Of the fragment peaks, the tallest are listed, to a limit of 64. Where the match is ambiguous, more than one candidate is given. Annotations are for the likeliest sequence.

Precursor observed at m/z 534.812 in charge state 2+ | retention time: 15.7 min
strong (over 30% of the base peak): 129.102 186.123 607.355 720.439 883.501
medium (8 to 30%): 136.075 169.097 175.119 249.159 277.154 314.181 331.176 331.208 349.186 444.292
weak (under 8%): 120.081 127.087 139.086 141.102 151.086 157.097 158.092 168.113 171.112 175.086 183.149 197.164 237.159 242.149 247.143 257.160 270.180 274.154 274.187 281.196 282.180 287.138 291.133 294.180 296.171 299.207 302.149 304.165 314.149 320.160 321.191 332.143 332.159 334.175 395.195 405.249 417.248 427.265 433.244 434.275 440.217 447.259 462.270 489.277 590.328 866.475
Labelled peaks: internal GV-CO (129.102), y7 (883.501), y6 (720.439), y5 (607.355), b2 (186.123), imm. Y (136.075), y1 (175.119), b3-H2O (331.176), b3 (349.186), y4 (444.292), internal YL (277.154), internal YL-CO (249.159), y3 (331.208), b2-NH3 (169.097), y3-NH3 (314.181), internal YLY (440.217), y4-NH3 (427.265), y1-NH3 (158.092), b4 (462.270), internal YIGV (433.244), internal KYL (405.249), internal YIG (334.175), y5-NH3 (590.328), a3 (321.191), a4 (434.275), b2-H2O (168.113), y2-NH3 (257.160), b3-NH3 (332.159), internal IGV (270.180), internal GV (157.097), b5-H2O 2+ (304.165), y7-NH3 (866.475), y2 (274.187), internal LYIG (447.259), internal IG (171.112)
Proposed peptide: GKYLYIGVR (prob. 99%)
Modified residues: none
Elemental formula: C51H81N13O12
Backbone bonds with an ion: 7 of 8
Order not shown by the fragments: G1-K2

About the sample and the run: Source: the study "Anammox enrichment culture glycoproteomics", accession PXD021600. Species listed for the study: Candidatus Kuenenia stuttgartensis and Candidatus Brocadia sapporoensis. The sample: material: enrichment culture biomass. The protease used was trypsin. Run on Q Exactive, fragmented with HCD.